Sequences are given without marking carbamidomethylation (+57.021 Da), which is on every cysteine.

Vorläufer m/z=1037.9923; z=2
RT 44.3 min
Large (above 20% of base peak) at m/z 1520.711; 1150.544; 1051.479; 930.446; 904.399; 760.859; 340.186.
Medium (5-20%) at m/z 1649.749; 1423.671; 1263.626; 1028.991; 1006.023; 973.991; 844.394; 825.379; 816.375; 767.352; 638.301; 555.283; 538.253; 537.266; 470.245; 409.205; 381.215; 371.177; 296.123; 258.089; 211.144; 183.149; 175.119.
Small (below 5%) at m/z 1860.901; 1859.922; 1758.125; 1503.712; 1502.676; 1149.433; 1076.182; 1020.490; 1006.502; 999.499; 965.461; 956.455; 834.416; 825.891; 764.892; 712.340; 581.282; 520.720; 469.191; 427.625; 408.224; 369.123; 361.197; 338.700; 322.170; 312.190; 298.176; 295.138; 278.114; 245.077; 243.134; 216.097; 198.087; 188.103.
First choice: QSPLEPCLVFHEGGYWR
Certainty: near certain
PTMs: only the fixed ones
Mass error: -1.5 ppm
Explained intensity: 84%
Measured neutral mass: 2073.970 Da
Order not shown by the fragments: Q1-S2, P3-L4, G14-Y15
Peak identities: 175.12: y1 | 361.20: y2 | 581.28: y4 | 638.30: y5 | 767.35: y6 | 904.40: y7 | 1051.48: y8 | 1150.54: y9 | 1263.63: y10 | 1423.67: y11 | 712.34: y11²⁺ | 1520.71: y12 | 760.86: y12²⁺ | 1649.75: y13 | 825.38: y13²⁺ | 930.45: y15²⁺ | 216.10: b2 | 555.28: b5 | 1502.68: y12-H2O | 816.38: y13-H2O²⁺ | 965.46: y16-NH3²⁺ | 198.09: b2-H2O | 295.14: b3-H2O | 296.12: b3-NH3 | 408.22: b4-H2O | 409.21: b4-NH3 | 537.27: b5-H2O | 538.25: b5-NH3 | 1006.50: b9-H2O | 188.10: a2 | 1028.99: precursor-H2O²⁺ | 183.15: internal-PL-CO | 211.14: internal-PL | 243.13: internal-LE | 258.09: internal-PC | 278.11: internal-GGY | 298.18: internal-SPL | 340.19: internal-PLE | 371.18: internal-PCL | 470.25: internal-PCLV

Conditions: Recorded for this sample: run type: standard. The spectra were recorded with HCD fragmentation. The sample consists of synthetic peptides.